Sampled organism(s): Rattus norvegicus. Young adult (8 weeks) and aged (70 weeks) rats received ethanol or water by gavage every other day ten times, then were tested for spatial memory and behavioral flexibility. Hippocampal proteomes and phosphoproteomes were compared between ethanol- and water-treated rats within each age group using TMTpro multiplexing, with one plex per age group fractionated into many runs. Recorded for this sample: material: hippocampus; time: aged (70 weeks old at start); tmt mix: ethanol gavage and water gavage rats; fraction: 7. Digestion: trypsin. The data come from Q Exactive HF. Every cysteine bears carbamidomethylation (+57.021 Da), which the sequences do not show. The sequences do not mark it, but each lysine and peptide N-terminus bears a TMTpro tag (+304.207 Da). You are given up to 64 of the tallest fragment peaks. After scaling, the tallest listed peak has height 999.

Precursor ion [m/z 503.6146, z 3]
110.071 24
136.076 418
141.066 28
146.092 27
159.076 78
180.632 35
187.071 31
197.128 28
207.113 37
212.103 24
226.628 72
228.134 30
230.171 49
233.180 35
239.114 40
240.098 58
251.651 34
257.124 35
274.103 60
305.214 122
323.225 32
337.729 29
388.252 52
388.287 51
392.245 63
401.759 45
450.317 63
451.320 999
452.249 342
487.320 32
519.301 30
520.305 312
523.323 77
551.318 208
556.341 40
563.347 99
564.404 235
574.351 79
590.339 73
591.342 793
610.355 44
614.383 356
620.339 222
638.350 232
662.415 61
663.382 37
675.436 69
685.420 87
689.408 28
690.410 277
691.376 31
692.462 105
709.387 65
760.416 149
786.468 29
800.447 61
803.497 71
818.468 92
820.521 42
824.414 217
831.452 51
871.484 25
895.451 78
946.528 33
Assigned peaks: [(136.076, "immonium Y"), (141.066, "internal-SA-H2O"), (159.076, "internal-SA"), (187.071, "internal-AD"), (274.103, "internal-SAD"), (305.214, "whole tag"), (451.320, "y1"), (452.249, "b1"), (487.320, "b2-CH4SO"), (523.323, "a2"), (551.318, "b2"), (574.351, "b3-CH4SO"), (610.355, "a3"), (614.383, "y2"), (620.339, "b3-H2O"), (638.350, "b3"), (685.420, "y3"), (691.376, "b4-H2O"), (709.387, "b4"), (760.416, "b5-CH4SO"), (800.447, "y4"), (824.414, "b5"), (831.452, "b6-CH4SO"), (871.484, "y5"), (895.451, "b6")]
Top candidate: M[Oxidation]VSADAYK [99%]
Modified residues: oxidation on M1
Chemical formula: C54[13C]14H111N11[15N]4O20S
Theoretical neutral mass: 1507.8202 Da
Explained intensity: 55%
Cleavages seen: 7 of 7
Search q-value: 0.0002
Protein match: 2',3'-cyclic-nucleotide 3'-phosphodiesterase (Cnp, P13233)
Taxon: Rattus norvegicus
Neutral mass: 1507.822 Da
Residues whose order the peaks leave open: none
Likely also present: SQAVQQLK (3+, m/z 503.98): b2 520.305, y2 564.404, b3 591.342, b4 690.410, y3 692.462, b5 818.468, y4 820.521, b6 946.528